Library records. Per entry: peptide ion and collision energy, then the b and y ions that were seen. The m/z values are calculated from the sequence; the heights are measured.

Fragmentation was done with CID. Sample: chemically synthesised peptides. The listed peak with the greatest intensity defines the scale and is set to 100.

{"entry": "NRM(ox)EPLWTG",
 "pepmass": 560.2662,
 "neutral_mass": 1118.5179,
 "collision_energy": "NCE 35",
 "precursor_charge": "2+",
 "mz_values": [177.087, 363.166, 472.226, 476.250, 522.750, 547.229, 573.303, 757.366, 943.445],
 "intensity_values": [9, 9, 47, 3, 100, 10, 8, 21, 39],
 "assignment": ["y2", "y3", "b7++", "y4", "b8++", "b4", "y5", "b6", "b7"]}

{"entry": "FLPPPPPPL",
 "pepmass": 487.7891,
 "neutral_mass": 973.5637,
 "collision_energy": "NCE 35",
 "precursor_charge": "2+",
 "mz_values": [229.155, 261.160, 326.207, 358.213, 423.260, 455.265, 520.313, 552.318, 617.366, 649.371, 714.419, 746.424, 843.476],
 "intensity_values": [22, 53, 8, 47, 100, 20, 26, 12, 14, 8, 100, 16, 94],
 "assignment": ["y2", "b2", "y3", "b3", "y4", "b4", "y5", "b5", "y6", "b6", "y7", "b7", "b8"]}

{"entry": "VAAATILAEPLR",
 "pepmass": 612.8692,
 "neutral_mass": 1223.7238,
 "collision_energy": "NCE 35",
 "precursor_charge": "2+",
 "mz_values": [242.150, 313.187, 385.256, 414.235, 456.779, 514.298, 527.319, 563.335, 585.336, 640.403, 698.420, 711.440, 811.504, 840.483, 912.551, 983.588, 1050.619, 1054.625],
 "intensity_values": [4, 4, 55, 6, 2, 100, 34, 2, 79, 26, 84, 39, 26, 24, 20, 6, 3, 7],
 "assignment": ["b3", "b4", "y3", "b5", "y8++", "y4", "b6", "y11++", "y5", "b7", "y6", "b8", "y7", "b9", "y8", "y9", "b11", "y10"]}

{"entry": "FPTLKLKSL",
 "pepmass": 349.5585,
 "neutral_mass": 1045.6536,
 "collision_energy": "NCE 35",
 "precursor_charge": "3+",
 "mz_values": [132.102, 219.134, 230.660, 245.128, 294.181, 294.708, 401.773, 414.771, 450.300, 458.287, 459.260, 460.313, 588.408, 701.492],
 "intensity_values": [2, 40, 3, 3, 2, 2, 16, 2, 100, 5, 2, 6, 2, 1],
 "assignment": ["y1", "y2", "y4++", "b2", "b5++", "y5++", "y7++", "b7++", "y8++", "b8++", "b4", "y4", "y5", "y6"]}

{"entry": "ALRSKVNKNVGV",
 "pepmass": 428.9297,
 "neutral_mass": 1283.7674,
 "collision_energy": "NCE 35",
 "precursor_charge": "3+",
 "mz_values": [175.108, 185.128, 274.176, 315.682, 328.216, 341.230, 365.216, 385.238, 388.219, 449.285, 472.780, 506.307, 516.314, 550.830, 555.841, 556.357, 584.352, 607.372, 630.357, 655.425, 729.425],
 "intensity_values": [10, 3, 1, 4, 29, 34, 13, 6, 4, 10, 3, 6, 9, 5, 43, 69, 100, 4, 22, 4, 4],
 "assignment": ["y2", "b2", "y3", "y6++", "b6++", "b3", "y7++", "b7++", "y4", "b8++", "y9++", "b9++", "y5", "y10++", "b10++", "b5", "b11++", "y11++", "y6", "b6", "y7"]}